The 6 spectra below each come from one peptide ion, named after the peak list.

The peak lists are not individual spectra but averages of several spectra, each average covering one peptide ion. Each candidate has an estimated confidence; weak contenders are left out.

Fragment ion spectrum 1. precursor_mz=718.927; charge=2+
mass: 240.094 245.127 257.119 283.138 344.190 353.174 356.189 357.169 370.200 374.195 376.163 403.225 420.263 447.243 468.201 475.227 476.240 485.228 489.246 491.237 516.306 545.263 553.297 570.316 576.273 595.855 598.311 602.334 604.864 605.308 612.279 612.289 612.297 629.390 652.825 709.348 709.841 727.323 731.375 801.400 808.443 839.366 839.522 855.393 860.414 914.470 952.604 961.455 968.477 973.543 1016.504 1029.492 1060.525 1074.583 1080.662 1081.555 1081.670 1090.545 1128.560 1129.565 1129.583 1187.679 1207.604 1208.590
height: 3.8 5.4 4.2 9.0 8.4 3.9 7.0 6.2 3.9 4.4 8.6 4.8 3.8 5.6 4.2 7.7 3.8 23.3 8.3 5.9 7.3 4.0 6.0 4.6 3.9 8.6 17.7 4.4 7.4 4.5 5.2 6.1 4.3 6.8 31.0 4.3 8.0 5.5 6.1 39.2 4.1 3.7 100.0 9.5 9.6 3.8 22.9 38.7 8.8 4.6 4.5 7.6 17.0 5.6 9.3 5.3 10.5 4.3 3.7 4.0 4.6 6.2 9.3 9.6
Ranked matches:
#1 VEQQIPLLLVER	0.99
Chemical formula: C65H113N17O19
Peaks accounted for:
  839.522 y7
  485.228 b4
  952.604 y8
  598.311 b5
  1081.670 y9 iso1
  1080.662 y9
  595.855 y10-H2O²⁺
  604.864 y10²⁺
  516.306 y4
  629.390 y5
  357.169 b3
  403.225 y3
  570.316 a5
  468.201 b4-NH3
  808.443 b7
  370.200 int QQI
  420.263 y7²⁺

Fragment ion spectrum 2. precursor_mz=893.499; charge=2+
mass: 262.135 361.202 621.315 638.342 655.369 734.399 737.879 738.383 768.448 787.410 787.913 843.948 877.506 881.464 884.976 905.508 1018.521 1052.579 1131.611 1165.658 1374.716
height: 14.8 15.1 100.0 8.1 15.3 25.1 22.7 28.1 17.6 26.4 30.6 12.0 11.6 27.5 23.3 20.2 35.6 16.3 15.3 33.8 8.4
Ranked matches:
#1 VLVTNQLHFLPYVDK	0.99
Chemical formula: C85H132N20O22
Peaks accounted for:
  621.315 y5
  1018.521 y8
  1165.658 b10
  787.913 y13²⁺ iso1
  738.383 y12²⁺ iso1
  881.464 y7
  787.410 y13²⁺
  734.399 y6
  884.976 p-NH3²⁺
  737.879 y12²⁺
  905.508 b8
  768.448 b7
  1052.579 b9
  655.369 b6
  1131.611 y9
  361.202 y3
  262.135 y2
  843.948 y14²⁺
  877.506 a8
  638.342 b6-NH3

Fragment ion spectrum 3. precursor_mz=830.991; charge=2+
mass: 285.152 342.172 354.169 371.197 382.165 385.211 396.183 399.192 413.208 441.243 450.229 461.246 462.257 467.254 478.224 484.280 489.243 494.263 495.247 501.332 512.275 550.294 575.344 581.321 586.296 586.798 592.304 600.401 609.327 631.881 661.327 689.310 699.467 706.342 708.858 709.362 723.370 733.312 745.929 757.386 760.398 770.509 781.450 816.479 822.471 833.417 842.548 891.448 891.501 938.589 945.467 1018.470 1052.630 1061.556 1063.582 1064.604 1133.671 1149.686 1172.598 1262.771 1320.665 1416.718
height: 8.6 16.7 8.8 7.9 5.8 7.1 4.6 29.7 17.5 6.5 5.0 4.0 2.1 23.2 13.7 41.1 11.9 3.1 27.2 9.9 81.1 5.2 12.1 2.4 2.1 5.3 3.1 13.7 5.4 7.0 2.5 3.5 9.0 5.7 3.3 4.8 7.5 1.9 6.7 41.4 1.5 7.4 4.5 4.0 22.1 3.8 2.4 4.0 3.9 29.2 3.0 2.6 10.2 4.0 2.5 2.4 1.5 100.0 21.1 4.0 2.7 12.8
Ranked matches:
#1 VANNLPNPAAVVQLLK	0.99
Chemical formula: C75H129N21O21
Peaks accounted for:
  1149.686 y11
  512.275 b5
  484.280 a5
  399.192 b4
  938.589 y9
  495.247 b5-NH3
  822.471 p-NH3²⁺
  413.208 int ANNL
  342.172 int NNL
  600.401 y5
  575.344 y11²⁺
  1052.630 y10
  501.332 y4
  699.467 y6
  354.169 int NPAA
  285.152 b3
  371.197 a4
  723.370 b7
  770.509 y7
  631.881 y12²⁺
  745.929 y14²⁺
  382.165 b4-NH3
  706.342 b7-NH3
  609.327 b6
  550.294 int PNPAAV
  781.450 y15²⁺
  891.448 b9
  1061.556 b11
  1262.771 y12
  494.263 b5-H2O
  592.304 b6-NH3
  945.467 b10-NH3

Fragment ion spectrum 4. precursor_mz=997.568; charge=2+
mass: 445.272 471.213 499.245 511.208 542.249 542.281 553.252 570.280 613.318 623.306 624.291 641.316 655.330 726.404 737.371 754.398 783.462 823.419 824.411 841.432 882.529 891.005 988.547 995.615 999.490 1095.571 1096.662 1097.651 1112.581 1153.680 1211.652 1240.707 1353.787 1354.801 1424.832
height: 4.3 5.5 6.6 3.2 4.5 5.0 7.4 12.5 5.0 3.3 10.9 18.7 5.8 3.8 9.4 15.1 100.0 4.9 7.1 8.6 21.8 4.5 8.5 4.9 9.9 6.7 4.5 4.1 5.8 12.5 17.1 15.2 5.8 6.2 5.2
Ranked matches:
#1 VDLGNAALSGTLVPQLGQLK	0.99
Chemical formula: C88H152N24O28
Peaks accounted for:
  783.462 y7
  882.529 y8
  641.316 b7
  1211.652 b13
  1240.707 y12
  754.398 b8
  570.280 b6
  1153.680 y11
  624.291 b7-NH3
  999.490 b11
  737.371 b8-NH3
  841.432 b9
  988.547 p-H2O²⁺
  553.252 b6-NH3
  824.411 b9-NH3
  1095.571 b12-NH3
  499.245 b5
  1354.801 y13 iso1
  1112.581 b12
  1353.787 y13
  1424.832 y14
  613.318 a7
  542.281 a6
  995.615 y9
  823.419 b9-H2O
  1096.662 y10
  445.272 y4
  1097.651 y10 iso1
  726.404 a8
  623.306 b7-H2O

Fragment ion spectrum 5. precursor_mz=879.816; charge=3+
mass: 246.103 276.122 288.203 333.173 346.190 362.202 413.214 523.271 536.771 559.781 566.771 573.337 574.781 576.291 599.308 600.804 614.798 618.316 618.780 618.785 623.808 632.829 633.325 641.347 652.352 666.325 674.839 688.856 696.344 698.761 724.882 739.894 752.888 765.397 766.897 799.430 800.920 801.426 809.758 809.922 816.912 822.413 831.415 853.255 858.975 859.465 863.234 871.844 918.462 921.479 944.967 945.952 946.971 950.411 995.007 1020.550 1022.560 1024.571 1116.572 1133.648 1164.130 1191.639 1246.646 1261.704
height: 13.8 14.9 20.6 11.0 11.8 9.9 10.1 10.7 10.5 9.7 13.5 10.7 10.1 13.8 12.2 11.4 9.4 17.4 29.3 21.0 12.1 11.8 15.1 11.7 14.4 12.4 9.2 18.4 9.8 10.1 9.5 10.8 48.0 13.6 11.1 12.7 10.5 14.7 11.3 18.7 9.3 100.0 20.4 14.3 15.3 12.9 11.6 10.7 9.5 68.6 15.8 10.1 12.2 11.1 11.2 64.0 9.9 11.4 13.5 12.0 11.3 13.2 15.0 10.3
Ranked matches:
#1 VGNFIHYLATFLAGLVVGFVSAWR	0.90
Chemical formula: C129H189N31O29
Peaks accounted for:
  822.413 y7
  921.479 y8
  1020.550 y9
  752.888 b14²⁺
  831.415 b7
  688.856 b12²⁺
  618.316 y5
  858.975 b16²⁺
  1246.646 b11-NH3
  801.426 b15-NH3²⁺ iso1
  765.397 y6
  1116.572 b10
  859.465 b16²⁺ iso1
  623.808 b11-NH3²⁺
  1133.648 y10
  800.920 b15-NH3²⁺
  1261.704 y12
  362.202 int TFL

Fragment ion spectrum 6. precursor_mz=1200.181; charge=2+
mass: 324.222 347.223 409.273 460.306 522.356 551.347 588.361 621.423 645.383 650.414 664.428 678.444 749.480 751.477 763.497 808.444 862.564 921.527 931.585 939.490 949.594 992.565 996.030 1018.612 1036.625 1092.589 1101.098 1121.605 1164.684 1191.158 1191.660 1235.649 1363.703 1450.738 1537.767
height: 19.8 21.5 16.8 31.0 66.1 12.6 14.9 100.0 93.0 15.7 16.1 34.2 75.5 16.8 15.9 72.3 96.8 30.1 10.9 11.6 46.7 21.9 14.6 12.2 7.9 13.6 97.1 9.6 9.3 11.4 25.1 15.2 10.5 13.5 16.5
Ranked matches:
#1 VVPILVGALSSQNEALYGQLLSK	0.99
Chemical formula: C109H183N27O33
Peaks accounted for:
  621.423 b6
  1101.098 y21²⁺
  862.564 b9
  645.383 y6
  749.480 b8
  808.444 y7
  522.356 b5
  949.594 b10
  678.444 b7
  460.306 y4
  921.527 y8
  1191.660 p-NH3²⁺
  992.565 y9
  347.223 y3
  324.222 int PIL
  409.273 b4
  1537.767 y14
  1235.649 y11
  588.361 y5
  996.030 y19²⁺
  1092.589 y21-NH3²⁺
  1450.738 y13
  551.347 int PILVGA
  1018.612 b11-H2O
  939.490 y18²⁺
  1191.158 p-H2O²⁺
  931.585 b10-H2O
  1363.703 y12
  1121.605 y10
  1164.684 b12
  1036.625 b11

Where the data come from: Derived from Zea mays. Ions fragmented via CID.